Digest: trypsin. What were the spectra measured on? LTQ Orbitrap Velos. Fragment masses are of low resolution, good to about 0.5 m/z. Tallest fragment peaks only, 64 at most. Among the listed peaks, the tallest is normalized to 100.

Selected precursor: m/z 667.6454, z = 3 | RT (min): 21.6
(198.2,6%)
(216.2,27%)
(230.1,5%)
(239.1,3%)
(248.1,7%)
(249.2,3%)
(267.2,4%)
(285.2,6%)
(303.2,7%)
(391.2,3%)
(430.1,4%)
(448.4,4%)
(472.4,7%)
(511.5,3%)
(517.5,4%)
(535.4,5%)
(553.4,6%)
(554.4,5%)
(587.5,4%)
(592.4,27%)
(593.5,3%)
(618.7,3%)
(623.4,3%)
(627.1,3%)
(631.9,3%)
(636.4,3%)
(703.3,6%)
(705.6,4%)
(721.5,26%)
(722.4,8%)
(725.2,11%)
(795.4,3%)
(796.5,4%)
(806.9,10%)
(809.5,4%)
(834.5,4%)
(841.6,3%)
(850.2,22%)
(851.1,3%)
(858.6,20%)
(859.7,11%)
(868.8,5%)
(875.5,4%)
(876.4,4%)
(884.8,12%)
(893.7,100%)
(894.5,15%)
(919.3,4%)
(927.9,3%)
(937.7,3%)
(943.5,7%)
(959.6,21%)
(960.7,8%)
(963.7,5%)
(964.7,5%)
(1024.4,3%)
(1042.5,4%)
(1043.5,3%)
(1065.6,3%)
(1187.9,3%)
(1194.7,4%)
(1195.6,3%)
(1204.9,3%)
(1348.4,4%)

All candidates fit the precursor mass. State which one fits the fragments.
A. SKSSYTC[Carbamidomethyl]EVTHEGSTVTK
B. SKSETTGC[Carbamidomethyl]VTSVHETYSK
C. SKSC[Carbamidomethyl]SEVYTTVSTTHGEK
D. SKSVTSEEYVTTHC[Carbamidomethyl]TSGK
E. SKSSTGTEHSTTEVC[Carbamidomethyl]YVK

A

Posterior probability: 0.99
Assignments:
b2-H2O: 198.2
b2: 216.2
y2-H2O: 230.1
y2: 248.1
b3-H2O: 285.2
b3: 303.2
y4: 448.4
b5: 553.4
y6: 592.4
y6 isotope: 593.5
b6-H2O: 636.4
y7-H2O: 703.3
b12++: 705.6
y7: 721.5
y7 isotope: 722.4
y13++ or b13-H2O++: 725.2
b7-H2O: 796.5
y15++: 850.2
y8: 858.6
y8 isotope: 859.7
y16-H2O++ or y16-NH3++: 884.8
y16++: 893.7
b8: 943.5
y9: 959.6
y9 isotope: 960.7
b9: 1042.5
b9 isotope: 1043.5